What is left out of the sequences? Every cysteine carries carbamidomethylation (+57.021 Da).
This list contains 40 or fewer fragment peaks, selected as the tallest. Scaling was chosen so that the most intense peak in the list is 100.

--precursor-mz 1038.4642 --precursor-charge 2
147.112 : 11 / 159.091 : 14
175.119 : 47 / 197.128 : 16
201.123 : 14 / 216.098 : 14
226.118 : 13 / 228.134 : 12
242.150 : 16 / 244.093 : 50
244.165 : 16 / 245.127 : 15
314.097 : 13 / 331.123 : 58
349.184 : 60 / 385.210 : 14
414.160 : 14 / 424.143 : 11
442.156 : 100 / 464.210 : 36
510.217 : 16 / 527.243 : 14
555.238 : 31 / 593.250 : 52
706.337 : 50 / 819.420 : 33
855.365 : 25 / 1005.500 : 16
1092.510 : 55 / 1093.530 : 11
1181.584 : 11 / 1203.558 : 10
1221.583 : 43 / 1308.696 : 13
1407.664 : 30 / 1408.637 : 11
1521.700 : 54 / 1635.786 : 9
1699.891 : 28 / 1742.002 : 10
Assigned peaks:
| m/z | ion |
|---|---|
| 175.119 | y1 +R |
| 349.184 | y3 +SS |
| 464.210 | y4 +D |
| 593.250 | y5 +E |
| 706.337 | y6 +L |
| 819.420 | y7 +L |
| 1005.500 | y8 +W |
| 1221.583 | y10 +ES |
| 1407.664 | y11 +W |
| 1521.700 | y12 +N |
| 314.097 | b3 +[Gln->pyro-Glu]-QSD |
| 442.156 | b4 +Q |
| 555.238 | b5 +I |
| 855.365 | b7 +NW |
| 245.127 | y2-NH3 |
| 1203.558 | y10-H2O |
| 424.143 | b4-H2O |
| 414.160 | a4 |
| 527.243 | a5 |
| 216.098 | internal DQ-CO |
| 228.134 | internal IN |
| 242.150 | internal QI |
| 244.093 | internal DQ |
| 331.123 | internal SDQ |
| 159.091 | Imm-W |
Suggested sequence: [Gln->pyro-Glu]-QSDQINWESWLLEDSSR [0.99]
Mods: cyclisation to pyroglutamate on the N-terminus
Monoisotopic mass: 2074.9232 Da
Precursor error: -4.5 ppm
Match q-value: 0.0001
Organism: Homo sapiens
Neutral mass: 2074.914 Da
Residues the ladder does not order: Q1-D3, E8-S9

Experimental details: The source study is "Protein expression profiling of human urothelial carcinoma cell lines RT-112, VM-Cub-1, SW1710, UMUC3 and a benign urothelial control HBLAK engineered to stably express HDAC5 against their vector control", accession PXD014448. Species of origin: Homo sapiens. Sample conditions: strain: VM-CUB-1; material: cultured cells; genotype: empty vector control; health: urothelial carcinoma; medium: DMEM GlutaMAX with 10% fetal calf serum. Protease: trypsin. Spectra were recorded on Q Exactive using HCD fragmentation.